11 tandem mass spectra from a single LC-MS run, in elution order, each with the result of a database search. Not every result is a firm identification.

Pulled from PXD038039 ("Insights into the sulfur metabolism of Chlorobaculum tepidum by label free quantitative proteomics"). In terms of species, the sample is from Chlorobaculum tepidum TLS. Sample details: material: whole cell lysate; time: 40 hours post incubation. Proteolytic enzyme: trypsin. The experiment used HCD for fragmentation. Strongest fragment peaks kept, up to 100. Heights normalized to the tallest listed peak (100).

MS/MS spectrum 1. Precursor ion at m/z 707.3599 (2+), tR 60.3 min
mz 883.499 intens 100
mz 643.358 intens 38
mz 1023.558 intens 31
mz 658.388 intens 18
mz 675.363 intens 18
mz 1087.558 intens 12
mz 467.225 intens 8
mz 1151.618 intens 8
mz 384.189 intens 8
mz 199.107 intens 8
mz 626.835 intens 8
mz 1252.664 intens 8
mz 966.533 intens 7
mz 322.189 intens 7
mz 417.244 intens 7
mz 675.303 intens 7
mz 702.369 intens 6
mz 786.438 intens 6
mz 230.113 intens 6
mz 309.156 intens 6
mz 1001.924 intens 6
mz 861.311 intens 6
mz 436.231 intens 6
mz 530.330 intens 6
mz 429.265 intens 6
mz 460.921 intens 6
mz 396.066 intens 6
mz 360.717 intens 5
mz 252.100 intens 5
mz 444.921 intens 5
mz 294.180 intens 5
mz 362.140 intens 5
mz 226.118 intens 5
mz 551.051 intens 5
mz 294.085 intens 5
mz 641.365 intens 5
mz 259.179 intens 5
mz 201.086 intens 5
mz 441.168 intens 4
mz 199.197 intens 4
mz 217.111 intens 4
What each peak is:
ion	m/z
b2	199.107
int. PQ	226.118
int. TQ	230.113
b3-H2O	309.156
b4	384.189
y3	417.244
b5-CH4SO	467.225
y4	530.330
y6-NH3	641.365
y6	658.388
prec-CH4SO++	675.363
y7	786.438
y8	883.499
y9-CH4SO	966.533
y10-CH4SO	1023.558
y10	1087.558
y11-CH4SO	1151.618
y12-CH4SO	1252.664
Candidate peptides:
1) PTQGM[Oxidation]PQGAIIER, high, 99%
Modifications: oxidation on M5
Explained intensity: 63%
Protein match: Large ribosomal subunit protein uL24 (rplX, Q8KAI3)
Observed mass: 1412.705 Da

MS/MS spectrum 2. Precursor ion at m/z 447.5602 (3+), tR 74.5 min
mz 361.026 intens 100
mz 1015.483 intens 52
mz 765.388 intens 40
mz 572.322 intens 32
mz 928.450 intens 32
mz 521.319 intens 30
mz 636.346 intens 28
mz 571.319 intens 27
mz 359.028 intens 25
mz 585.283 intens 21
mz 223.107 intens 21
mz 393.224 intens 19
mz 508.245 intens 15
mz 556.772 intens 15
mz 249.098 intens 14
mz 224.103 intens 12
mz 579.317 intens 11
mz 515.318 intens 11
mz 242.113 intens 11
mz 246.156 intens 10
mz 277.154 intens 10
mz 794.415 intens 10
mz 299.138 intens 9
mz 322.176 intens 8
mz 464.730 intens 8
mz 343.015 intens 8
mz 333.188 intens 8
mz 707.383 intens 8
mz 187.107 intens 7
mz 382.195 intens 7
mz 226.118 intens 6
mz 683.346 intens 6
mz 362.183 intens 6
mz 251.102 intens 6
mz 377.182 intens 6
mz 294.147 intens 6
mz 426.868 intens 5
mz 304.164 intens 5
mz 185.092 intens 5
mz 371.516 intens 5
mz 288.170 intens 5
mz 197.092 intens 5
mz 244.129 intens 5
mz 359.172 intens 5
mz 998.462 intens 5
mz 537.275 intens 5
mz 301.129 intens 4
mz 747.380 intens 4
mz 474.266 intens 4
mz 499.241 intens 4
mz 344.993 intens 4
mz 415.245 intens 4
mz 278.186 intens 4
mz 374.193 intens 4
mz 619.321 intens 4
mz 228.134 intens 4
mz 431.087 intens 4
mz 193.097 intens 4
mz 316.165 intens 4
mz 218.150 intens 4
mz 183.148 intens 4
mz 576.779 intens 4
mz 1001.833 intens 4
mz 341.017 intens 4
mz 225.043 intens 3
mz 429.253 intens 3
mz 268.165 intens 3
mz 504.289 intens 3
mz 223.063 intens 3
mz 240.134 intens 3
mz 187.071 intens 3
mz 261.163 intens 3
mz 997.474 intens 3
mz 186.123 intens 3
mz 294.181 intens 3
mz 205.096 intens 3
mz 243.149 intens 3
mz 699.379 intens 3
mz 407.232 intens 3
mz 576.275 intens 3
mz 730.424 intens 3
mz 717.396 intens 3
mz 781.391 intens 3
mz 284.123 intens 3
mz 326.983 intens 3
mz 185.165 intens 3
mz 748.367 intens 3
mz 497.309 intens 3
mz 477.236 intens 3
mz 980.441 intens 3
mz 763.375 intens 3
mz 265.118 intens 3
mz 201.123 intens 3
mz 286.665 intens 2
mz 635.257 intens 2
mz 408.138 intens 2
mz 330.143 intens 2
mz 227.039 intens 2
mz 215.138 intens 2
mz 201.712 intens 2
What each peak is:
ion	m/z
int. GPS-H2O	224.103
b3	228.134
int. GPS	242.113
y2	246.156
y4++	261.163
int. IGP	268.165
y9+++	371.516
y6-H2O++	374.193
y3	393.224
int. YED	408.138
y7++	464.730
y8-H2O++	499.241
y4-NH3	504.289
y8++	508.245
y4	521.319
y9++	556.772
y10-H2O++	576.275
y10-H2O++ M+1	576.779
y10++	585.283
y5-NH3	619.321
y5	636.346
y6-H2O	747.380
y6-NH3	748.367
y6	765.388
y7	928.450
y8-H2O	997.474
y8-NH3	998.462
y8	1015.483
Candidate peptides:
1) GIGPSYEDKFAR selected as M+1, high, 99%
Modifications: none
Explained intensity: 40%
Protein match: Adenylosuccinate synthetase (purA, Q8KAK6)
Observed mass: 1339.659 Da (M+1 peak)

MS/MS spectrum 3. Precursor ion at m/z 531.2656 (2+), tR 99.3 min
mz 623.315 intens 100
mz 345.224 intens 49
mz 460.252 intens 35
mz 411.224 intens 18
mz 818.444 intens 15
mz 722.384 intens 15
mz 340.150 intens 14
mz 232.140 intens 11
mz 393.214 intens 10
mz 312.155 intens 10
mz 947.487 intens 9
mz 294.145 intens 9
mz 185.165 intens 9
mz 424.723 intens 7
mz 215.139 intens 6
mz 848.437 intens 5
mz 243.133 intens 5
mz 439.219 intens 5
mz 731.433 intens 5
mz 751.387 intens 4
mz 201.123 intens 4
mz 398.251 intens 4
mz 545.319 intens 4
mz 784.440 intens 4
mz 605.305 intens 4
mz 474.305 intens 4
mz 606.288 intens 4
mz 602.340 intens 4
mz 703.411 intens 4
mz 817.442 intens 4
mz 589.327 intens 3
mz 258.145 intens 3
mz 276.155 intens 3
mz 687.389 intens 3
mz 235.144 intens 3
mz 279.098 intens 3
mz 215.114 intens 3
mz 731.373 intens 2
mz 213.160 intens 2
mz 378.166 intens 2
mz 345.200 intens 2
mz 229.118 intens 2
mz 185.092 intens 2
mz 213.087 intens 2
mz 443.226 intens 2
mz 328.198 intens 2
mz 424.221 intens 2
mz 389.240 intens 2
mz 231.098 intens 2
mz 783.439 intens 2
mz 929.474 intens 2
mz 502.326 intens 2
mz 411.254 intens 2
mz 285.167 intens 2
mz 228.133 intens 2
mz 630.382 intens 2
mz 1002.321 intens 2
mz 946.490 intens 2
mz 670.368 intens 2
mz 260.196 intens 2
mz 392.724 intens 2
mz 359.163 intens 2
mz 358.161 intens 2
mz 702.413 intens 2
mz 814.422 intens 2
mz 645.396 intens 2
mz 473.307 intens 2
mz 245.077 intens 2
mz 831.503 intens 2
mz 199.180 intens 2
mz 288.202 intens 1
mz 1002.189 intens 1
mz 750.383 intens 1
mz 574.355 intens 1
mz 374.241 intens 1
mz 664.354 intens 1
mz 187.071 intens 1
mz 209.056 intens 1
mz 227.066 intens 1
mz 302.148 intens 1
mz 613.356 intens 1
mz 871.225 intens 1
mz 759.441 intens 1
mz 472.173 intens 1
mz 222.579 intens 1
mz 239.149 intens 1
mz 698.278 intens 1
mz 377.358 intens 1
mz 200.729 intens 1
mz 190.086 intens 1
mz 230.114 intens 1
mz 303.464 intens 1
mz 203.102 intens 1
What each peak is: nothing assigned
Candidate peptides: no peptide assigned
Observed mass: 1060.517 Da

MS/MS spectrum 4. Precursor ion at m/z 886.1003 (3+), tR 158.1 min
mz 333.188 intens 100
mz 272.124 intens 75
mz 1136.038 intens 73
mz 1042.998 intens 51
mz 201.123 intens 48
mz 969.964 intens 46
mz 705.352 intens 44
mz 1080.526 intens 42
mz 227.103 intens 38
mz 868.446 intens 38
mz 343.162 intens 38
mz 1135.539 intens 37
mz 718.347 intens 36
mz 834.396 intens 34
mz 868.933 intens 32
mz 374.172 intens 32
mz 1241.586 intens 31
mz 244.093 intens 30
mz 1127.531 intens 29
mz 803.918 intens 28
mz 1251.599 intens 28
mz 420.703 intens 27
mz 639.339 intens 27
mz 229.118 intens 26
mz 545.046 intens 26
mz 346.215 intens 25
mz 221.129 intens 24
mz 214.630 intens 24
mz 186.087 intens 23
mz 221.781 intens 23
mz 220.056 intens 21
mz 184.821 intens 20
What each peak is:
ion	m/z
b3	272.124
y3	333.188
int. DIN	343.162
y7	705.352
y14++	803.918
y8	834.396
y18++	1042.998
y10	1080.526
y20++	1135.539
y20++ M+1	1136.038
Candidate peptides:
1) GVDINAFSDEERQIFVESLGDSAR selected as M+2, fairly high, 90%
Modifications: none
Explained intensity: 44%
Protein match: Xylose isomerase-like TIM barrel domain-containing protein (CT0944, Q8KDV0)
Observed mass: 2655.279 Da (M+2 peak)

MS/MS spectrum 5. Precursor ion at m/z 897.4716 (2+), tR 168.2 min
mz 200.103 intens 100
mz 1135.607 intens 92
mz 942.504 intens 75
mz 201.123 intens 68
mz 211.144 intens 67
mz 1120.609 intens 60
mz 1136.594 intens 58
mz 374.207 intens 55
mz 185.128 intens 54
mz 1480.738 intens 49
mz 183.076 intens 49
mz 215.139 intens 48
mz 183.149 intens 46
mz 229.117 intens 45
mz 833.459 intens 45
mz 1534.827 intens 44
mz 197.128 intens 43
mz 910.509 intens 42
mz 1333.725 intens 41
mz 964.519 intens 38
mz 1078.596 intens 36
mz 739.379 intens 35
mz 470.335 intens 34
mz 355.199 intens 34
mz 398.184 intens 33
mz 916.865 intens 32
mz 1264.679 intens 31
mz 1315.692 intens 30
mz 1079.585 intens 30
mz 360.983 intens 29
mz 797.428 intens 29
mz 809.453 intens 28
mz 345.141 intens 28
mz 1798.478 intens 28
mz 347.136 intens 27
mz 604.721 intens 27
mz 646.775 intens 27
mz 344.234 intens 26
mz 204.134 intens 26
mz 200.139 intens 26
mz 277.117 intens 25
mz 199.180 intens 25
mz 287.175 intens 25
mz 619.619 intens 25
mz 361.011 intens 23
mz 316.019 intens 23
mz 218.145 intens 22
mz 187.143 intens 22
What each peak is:
ion	m/z
b2-NH3	183.076
b2	200.103
y14++	797.428
b10	942.504
y7	964.519
y9	1120.609
y11	1264.679
y13	1480.738
Candidate peptides:
1) AQITDGSGVLELTWFR selected as M+1, medium, 75%
Observed mass: 1792.929 Da (M+1 peak)

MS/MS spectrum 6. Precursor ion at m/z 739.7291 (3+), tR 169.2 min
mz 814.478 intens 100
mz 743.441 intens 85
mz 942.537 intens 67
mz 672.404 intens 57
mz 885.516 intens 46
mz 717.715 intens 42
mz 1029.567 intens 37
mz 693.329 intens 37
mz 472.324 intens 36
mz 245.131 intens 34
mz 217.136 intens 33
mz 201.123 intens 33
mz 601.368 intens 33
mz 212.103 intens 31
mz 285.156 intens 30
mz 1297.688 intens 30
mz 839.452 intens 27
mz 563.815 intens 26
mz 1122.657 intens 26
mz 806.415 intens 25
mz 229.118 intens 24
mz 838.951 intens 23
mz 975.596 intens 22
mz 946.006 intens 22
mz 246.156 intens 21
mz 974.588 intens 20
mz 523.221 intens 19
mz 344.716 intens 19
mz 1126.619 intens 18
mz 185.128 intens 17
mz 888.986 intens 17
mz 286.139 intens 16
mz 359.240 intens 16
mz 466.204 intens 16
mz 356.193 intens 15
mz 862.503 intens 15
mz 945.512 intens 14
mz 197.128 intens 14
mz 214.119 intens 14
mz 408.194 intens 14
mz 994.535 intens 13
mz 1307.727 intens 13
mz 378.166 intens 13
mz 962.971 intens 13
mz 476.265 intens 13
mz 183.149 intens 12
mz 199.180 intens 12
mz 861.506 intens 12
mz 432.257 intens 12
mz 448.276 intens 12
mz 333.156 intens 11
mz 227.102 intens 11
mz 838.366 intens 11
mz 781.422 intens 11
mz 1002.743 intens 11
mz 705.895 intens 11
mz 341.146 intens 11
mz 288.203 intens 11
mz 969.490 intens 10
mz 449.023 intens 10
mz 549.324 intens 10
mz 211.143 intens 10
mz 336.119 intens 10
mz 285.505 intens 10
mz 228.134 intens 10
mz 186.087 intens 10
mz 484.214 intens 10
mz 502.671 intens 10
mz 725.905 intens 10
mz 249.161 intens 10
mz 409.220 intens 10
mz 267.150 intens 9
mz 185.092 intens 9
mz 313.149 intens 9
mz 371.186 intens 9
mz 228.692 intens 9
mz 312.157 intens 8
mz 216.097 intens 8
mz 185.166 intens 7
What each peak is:
ion	m/z
int. PS	185.092
int. AI	185.128
int. GGP	212.103
int. AAA	214.119
int. SGA	216.097
a2	217.136
int. IGG	228.134
b2	245.131
y2	246.156
int. IGGG	285.156
int. DVA	286.139
int. PSGA	313.149
y3	359.240
int. YDV	378.166
b3	408.194
y4	472.324
b4	523.221
y12++	563.815
y5	601.368
y6	672.404
b6	693.329
y16++	705.895
y7	743.441
b7	806.415
y8	814.478
y9	885.516
y10	942.537
y11	1029.567
y12	1126.619
y15	1297.688
Candidate peptides:
1) MLYDVAIIGGGPSGAAAAEILAR selected as M+1, high, 99%
Modifications: none
Explained intensity: 56%
Protein match: Geranylgeranyl diphosphate reductase (bchP, Q8KAB0)
Observed mass: 2216.165 Da (M+1 peak)

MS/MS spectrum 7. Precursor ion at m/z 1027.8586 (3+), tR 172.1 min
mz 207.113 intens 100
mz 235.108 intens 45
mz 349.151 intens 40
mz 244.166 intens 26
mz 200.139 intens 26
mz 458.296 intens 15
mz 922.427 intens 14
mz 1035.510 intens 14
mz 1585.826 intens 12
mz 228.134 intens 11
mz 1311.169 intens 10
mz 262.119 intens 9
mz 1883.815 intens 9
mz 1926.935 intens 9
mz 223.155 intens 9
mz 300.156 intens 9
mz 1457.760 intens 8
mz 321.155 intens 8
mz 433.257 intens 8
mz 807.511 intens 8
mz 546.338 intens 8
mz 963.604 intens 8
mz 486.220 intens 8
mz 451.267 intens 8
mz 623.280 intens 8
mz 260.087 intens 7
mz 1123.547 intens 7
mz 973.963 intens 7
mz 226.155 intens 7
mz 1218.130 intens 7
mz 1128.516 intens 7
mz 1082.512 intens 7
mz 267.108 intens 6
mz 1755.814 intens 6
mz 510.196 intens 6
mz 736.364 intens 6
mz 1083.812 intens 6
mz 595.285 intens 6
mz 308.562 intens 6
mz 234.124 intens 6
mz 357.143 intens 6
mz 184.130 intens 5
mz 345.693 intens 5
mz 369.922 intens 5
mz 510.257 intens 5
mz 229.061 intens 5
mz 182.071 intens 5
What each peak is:
ion	m/z
int. NI-CO	200.139
a2	207.113
y2-H2O	226.155
int. NI	228.134
int. FN-CO	234.124
b2	235.108
y2	244.166
int. FN	262.119
int. EH	267.108
int. IGE	300.156
a3	321.155
b3	349.151
int. LHVT	451.267
y4	458.296
int. IDQE	486.220
int. DQEH	510.196
y7	807.511
y9	963.604
y13	1457.760
y15	1585.826
Candidate peptides:
1) SFNIGEIIDQEHIGATYDN[Deamidated]GVLHVTLPK, fairly high, 90%
Modifications: deamidation on N19
Explained intensity: 65%
Protein match: Heat shock protein, HSP20 family (CT0644, Q8KEP2)
Observed mass: 3080.554 Da

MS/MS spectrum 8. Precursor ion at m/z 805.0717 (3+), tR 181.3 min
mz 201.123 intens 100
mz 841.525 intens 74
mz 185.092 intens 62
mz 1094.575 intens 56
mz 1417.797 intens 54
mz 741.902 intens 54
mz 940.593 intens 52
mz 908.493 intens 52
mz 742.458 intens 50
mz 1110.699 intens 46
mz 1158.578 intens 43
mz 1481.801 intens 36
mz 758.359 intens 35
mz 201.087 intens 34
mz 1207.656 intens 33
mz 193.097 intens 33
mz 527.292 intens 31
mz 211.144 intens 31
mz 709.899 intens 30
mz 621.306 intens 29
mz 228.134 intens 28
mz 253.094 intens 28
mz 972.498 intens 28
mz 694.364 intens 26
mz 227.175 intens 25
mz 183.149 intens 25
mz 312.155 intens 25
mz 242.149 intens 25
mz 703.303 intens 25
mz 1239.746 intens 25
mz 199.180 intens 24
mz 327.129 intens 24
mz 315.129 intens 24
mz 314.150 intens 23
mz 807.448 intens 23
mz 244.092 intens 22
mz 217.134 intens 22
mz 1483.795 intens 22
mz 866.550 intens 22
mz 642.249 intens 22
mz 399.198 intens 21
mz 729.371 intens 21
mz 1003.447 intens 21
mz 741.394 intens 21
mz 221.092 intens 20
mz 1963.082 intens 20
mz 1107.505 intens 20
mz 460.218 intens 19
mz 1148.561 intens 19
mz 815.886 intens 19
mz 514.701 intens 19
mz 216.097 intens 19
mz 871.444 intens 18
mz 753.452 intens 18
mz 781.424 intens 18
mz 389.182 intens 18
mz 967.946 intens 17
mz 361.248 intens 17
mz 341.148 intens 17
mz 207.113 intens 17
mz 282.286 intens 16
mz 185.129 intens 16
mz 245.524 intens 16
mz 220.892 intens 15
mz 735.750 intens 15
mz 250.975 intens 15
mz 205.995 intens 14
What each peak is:
ion	m/z
a2	201.123
y5	621.306
y6-CH4SO	694.364
y6	758.359
y7-CH4SO	807.448
y7	871.444
y8-CH4SO	908.493
y8	972.498
y9-CH4SO	1094.575
y9	1158.578
y10-CH4SO	1207.656
y12-CH4SO	1417.797
y12	1481.801
Candidate peptides:
1) DIPSFGADGAPLLWTLHELGM[Oxidation]R selected as M+1, fairly high, 90%
Modifications: oxidation on M21
Explained intensity: 28%
Protein match: Sigma-54-dependent transcriptional regulator (CT0108, Q8KG60)
Observed mass: 2412.193 Da (M+1 peak)

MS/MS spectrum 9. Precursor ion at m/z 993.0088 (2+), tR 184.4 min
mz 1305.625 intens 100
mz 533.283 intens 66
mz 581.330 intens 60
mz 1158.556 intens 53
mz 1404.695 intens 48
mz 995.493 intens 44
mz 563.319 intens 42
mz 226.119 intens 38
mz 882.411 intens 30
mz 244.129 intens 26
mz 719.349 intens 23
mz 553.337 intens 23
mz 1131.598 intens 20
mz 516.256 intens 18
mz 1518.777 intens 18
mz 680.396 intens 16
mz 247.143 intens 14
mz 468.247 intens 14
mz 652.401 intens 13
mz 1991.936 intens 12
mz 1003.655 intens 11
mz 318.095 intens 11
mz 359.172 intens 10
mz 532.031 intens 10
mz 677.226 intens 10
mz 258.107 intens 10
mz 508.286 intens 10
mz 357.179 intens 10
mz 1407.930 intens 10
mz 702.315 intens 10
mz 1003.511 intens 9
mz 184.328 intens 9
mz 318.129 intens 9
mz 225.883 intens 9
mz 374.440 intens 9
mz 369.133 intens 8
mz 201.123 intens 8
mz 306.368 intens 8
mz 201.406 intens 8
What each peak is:
ion	m/z
int. DK	244.129
int. VF	247.143
int. PFN	359.172
b4	468.247
y4-NH3	516.256
y4	533.283
a5	553.337
b5-H2O	563.319
b5	581.330
a6	652.401
b6	680.396
y6-NH3	702.315
y6	719.349
y7	882.411
y8	995.493
y9	1158.556
y10	1305.625
y11	1404.695
Candidate peptides:
1) [Glu->pyro-Glu]-ELDKLVFYLYGEPFNR, low, 60%
Observed mass: 1984.003 Da

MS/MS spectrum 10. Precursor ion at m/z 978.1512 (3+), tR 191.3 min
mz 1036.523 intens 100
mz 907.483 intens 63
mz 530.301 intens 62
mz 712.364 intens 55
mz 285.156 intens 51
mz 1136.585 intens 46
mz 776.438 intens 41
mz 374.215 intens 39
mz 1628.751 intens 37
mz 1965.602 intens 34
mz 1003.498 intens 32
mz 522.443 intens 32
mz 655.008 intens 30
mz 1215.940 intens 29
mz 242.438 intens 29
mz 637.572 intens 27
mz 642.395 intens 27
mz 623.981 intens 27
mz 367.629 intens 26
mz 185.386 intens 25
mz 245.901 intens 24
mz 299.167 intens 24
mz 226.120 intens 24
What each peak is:
ion	m/z
int. ANV	285.156
b4	299.167
y4	374.215
y6	530.301
b8	712.364
y8	776.438
y9	907.483
y10	1036.523
y16	1628.751
Candidate peptides:
1) AVAGEANVPFFSISGSDFVEMFVGVGAAR selected as M+1, fairly high, 90%
Modifications: none
Explained intensity: 54%
Protein match: ATP-dependent zinc metalloprotease FtsH (ftsH-1, Q8KG41)
Observed mass: 2931.432 Da (M+1 peak)

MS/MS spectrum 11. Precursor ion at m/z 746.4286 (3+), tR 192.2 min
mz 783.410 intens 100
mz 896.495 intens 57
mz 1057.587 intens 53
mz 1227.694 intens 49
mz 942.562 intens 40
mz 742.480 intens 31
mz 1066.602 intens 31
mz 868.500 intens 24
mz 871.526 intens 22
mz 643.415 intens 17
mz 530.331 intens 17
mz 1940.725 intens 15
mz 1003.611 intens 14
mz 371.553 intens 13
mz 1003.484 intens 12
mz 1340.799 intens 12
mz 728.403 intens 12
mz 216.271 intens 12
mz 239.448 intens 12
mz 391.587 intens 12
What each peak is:
ion	m/z
y4	530.331
y5	643.415
y6	742.480
b8	783.410
a9	868.500
y7	871.526
b9	896.495
y8	942.562
y9	1057.587
b11	1066.602
y11	1227.694
Candidate peptides:
1) RQLDAAAGIIGLDAEVLELLR selected as M+1, high, 99%
Modifications: none
Explained intensity: 79%
Protein match: Glutamate dehydrogenase (gdhA, Q8KAX7)
Observed mass: 2236.264 Da (M+1 peak)